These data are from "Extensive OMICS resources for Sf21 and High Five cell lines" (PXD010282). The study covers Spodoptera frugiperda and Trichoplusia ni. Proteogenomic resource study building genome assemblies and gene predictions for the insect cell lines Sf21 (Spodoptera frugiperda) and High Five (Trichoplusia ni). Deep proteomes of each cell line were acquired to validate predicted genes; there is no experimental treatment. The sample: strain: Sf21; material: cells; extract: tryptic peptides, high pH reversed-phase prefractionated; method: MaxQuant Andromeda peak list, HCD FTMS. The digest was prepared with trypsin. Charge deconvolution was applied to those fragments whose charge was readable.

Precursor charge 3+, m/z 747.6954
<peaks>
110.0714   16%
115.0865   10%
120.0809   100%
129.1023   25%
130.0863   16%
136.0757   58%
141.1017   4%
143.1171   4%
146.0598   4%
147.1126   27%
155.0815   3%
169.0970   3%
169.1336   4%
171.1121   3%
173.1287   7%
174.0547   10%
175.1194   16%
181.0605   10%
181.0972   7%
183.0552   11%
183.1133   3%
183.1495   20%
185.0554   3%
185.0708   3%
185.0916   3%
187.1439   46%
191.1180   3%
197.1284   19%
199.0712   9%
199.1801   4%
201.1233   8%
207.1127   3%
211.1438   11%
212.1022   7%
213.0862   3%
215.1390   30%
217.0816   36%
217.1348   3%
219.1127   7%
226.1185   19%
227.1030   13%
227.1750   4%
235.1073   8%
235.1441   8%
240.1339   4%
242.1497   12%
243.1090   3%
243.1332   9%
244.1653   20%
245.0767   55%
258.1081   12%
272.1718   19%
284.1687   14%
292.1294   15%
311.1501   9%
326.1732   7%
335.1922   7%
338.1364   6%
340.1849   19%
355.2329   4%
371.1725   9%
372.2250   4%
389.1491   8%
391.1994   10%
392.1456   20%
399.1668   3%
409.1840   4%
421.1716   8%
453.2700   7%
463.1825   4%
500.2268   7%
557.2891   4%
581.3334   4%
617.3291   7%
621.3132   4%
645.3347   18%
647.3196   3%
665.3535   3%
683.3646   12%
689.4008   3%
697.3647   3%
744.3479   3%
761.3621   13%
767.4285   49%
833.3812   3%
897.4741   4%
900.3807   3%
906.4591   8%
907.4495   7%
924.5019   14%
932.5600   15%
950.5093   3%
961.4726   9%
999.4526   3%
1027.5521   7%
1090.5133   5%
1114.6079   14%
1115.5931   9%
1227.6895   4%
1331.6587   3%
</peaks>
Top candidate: DEFAYQEMISFLPLC(cam)LHK
Estimated confidence: very high
Not ruled out: nothing close
Calculated mass: 2240.0646 Da
Share of listed intensity explained: 41%
Bonds covered: 9 of 17
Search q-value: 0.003
Residues the ladder does not order: D1-E2, Y5-M8, S10-L12, P13-L14, C15-L16
Peak labels: 110.0714 -> Imm-H, 120.0809 -> Imm-F, 129.1023 -> y1-H2O, 130.0863 -> y1-NH3, 136.0757 -> Imm-Y, 147.1126 -> y1, 217.0816 -> a2, 245.0767 -> b2, 284.1687 -> y2, 371.1725 -> int(PLC(cam)), 389.1491 -> int(QEM), 392.1456 -> b3, 421.1716 -> int(YQE), 463.1825 -> b4, 557.2891 -> y4, 621.3132 -> int(PLC(cam)LH), 767.4285 -> y6, 1114.6079 -> y9, 1227.6895 -> y10